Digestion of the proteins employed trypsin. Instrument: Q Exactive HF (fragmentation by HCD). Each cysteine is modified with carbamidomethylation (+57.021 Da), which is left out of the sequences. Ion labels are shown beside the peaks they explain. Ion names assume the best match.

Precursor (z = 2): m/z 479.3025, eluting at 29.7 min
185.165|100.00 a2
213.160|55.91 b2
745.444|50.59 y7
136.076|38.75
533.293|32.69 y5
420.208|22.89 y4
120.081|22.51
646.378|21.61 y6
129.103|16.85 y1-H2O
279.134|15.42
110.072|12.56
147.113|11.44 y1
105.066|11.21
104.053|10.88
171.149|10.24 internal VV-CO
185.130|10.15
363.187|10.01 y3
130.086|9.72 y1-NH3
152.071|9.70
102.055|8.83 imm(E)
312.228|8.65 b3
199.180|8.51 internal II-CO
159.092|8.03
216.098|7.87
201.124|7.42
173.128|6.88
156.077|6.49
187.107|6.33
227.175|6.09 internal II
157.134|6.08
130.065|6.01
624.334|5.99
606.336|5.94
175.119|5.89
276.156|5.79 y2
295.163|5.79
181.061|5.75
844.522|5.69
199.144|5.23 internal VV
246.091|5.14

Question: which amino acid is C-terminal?
Residue: lysine (K).

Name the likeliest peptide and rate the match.
IVVIIGSEK (very high, 99%)